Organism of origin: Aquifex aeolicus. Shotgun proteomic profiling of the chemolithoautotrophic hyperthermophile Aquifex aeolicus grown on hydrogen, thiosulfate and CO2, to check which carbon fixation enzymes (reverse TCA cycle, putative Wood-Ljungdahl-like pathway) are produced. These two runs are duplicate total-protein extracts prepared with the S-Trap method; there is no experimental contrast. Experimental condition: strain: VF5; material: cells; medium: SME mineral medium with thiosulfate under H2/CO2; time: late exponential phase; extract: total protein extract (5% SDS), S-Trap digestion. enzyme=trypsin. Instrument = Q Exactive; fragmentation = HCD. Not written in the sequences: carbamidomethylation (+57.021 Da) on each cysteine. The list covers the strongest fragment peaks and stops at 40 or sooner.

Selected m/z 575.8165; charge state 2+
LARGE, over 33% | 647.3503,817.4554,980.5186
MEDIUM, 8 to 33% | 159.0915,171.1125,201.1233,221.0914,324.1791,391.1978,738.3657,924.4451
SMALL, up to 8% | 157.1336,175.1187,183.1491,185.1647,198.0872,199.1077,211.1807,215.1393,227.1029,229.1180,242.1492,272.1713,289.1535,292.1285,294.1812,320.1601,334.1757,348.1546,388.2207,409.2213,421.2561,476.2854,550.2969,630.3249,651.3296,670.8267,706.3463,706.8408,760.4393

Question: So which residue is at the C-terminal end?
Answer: Arginine, i.e. R.

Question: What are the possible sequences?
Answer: AVYGLPEVFR
Conf.: 99%

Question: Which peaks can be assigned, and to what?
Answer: 175.1187: y1, 421.2561: y3, 550.2969: y4, 647.3503: y5, 324.1791: y5^2+, 760.4393: y6, 817.4554: y7, 980.5186: y8, 171.1125: b2, 334.1757: b3, 391.1978: b4, 630.3249: y5-17, 199.1077: int PE-28, 201.1233: int EV-28, 221.0914: int YG, 227.1029: int PE, 229.1180: int EV, 320.1601: int VYG